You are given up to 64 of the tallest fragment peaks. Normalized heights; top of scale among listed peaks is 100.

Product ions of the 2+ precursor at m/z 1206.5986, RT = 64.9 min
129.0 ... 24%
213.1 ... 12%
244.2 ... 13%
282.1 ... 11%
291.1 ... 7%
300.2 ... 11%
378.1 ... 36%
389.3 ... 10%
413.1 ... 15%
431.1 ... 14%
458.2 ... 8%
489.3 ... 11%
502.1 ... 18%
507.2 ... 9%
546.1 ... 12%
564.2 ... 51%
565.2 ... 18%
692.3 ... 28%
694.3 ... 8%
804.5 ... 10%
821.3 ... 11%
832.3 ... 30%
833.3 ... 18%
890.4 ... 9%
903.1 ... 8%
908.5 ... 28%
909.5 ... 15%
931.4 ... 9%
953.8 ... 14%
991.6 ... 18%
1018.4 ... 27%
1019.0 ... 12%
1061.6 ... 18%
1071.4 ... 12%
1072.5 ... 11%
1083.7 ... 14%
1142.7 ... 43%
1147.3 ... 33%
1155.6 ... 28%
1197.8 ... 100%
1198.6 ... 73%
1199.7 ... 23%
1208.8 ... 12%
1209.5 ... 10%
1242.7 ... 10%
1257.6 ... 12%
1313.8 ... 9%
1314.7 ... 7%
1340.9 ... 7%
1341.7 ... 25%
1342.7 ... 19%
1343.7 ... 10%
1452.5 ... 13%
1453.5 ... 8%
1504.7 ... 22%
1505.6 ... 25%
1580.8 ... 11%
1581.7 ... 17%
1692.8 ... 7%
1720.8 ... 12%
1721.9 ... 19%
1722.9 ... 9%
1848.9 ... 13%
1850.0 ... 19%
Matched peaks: 129.0: y(1)-H2O, 213.1: b(2), 282.1: b(3)-H2O, 291.1: y(3), 300.2: b(3), 378.1: y(4), 413.1: b(4)-H2O, 431.1: b(4), 489.3: y(5)-H2O, 502.1: b(5), 507.2: y(5), 546.1: y(6)-H2O, 564.2: y(6), 565.2: y(6) isotope, 692.3: y(7), 821.3: y(8), 832.3: b(8), 833.3: b(8) isotope, 890.4: y(9)-H2O, 908.5: y(9), 909.5: y(9) isotope, 991.6: y(19)++, 1061.6: b(20)++, 1071.4: y(10), 1155.6: b(11), 1197.8: p-H2O++, 1198.6: p-NH3++, 1242.7: b(12), 1257.6: y(12), 1341.7: b(13), 1342.7: b(13) isotope, 1504.7: b(14), 1505.6: b(14) isotope, 1580.8: y(15), 1692.8: a(16), 1720.8: b(16), 1848.9: b(17)
Peptide: [+42.0106]-AVSMACARPLISVYSEKGESSGK, probability 99%
Formula: C102H170N28O35S2
Mass error: +0.1 ppm
Intensity explained: 67%
Cleavages seen: 15 of 22
Protein: Large ribosomal subunit protein uL4A (rpl4-a, P08429)
Position in protein: 2-24
Taxon: Xenopus laevis
Residues whose order the peaks leave open: A1-V2, C6-R8, P9-I11, S21-K23

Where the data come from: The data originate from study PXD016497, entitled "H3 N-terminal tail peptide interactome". Sample species: Xenopus laevis. Conditions of this sample: material: egg extract; extract: biotinylated H3.3 N-terminal tail peptide pull-down, streptavidin beads. The protease used was trypsin. Instrument = Orbitrap Fusion; fragmentation = HCD. Fragment m/z values are accurate only to about 0.5.